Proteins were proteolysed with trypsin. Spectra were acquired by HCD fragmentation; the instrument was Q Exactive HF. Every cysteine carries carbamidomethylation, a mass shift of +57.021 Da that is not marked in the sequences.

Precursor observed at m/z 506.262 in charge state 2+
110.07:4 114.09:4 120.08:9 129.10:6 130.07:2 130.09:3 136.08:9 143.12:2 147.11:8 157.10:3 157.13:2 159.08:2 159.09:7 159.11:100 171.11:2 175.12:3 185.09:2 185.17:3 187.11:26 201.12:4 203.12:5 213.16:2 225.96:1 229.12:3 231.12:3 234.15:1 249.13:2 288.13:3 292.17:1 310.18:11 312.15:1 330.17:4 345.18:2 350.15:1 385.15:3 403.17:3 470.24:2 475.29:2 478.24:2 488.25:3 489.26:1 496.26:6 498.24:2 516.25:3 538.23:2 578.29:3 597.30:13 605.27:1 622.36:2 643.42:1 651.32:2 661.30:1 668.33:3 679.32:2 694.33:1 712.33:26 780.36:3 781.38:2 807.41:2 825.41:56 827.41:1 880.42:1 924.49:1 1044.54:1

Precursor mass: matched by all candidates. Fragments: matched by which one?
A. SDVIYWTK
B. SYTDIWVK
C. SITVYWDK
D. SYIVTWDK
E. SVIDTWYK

E, which is SVIDTWYK. Compare the matched b and y ions: 4 for A, 2 for B, 3 for C, 2 for D and 8 for E.

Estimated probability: 99%
Labelled peaks: 147.11 = y1; 310.18 = y2; 496.26 = y3; 597.30 = y4; 712.33 = y5; 825.41 = y6; 924.49 = y7; 187.11 = b2; 129.10 = y1-18; 130.09 = y1-17; 292.17 = y2-18; 694.33 = y5-18; 807.41 = y6-18; 159.11 = a2; 185.17 = VI-28 internal; 201.12 = ID-28 internal; 213.16 = VI internal; 229.12 = ID internal; 288.13 = TW internal; 312.15 = IDT-18 internal; 330.17 = IDT internal; 516.25 = IDTW internal; 136.08 = Imm-Y; 159.09 = Imm-W